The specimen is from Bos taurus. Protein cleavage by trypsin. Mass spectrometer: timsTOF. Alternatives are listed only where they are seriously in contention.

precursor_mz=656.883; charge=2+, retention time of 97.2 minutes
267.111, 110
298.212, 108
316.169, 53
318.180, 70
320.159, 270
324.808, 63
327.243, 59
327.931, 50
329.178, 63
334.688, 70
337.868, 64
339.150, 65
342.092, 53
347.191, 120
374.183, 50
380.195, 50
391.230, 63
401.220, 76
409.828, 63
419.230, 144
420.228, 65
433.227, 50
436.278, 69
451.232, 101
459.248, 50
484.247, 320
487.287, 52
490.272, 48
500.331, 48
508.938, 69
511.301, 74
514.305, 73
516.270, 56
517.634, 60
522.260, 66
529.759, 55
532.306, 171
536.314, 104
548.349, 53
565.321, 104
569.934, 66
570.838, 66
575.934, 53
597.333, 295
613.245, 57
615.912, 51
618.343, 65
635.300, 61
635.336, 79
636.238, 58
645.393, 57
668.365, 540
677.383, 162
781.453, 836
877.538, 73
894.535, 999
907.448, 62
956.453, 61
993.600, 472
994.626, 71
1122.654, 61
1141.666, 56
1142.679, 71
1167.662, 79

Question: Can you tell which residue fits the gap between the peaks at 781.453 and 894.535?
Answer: The spacing of 113.082 matches leucine or isoleucine (L/I), whose residue mass is 113.084.

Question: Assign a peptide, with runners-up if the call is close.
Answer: TAFVLIALHEAK (almost certain)

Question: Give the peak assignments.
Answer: int(LIA) (298.212), int(AFV) (318.180), b3 (320.159), y3-H2O (329.178), y6++ (334.688), y3 (347.191), y7++ (391.230), b4-H2O (401.220), b4 (419.230), y4 (484.247), b5-H2O (514.305), b5 (532.306), y10++ (570.838), y5 (597.333), b6 (645.393), y6 (668.365), y7 (781.453), y8 (894.535), y9 (993.600), y10-H2O (1122.654)

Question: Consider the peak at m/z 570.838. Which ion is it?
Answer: For m/z 570.838, the assignment is y10++: the last 10 residues (FVLIALHEAK), charge 2+.

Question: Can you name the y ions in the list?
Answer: y3, y4, y5, y6, y7, y8, y9 and y10.

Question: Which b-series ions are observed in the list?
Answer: b3, b4, b5 and b6.

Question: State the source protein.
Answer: Complement C3 (C3, Q2UVX4), residues 1143 to 1154; number of other genes with the same peptide: 1.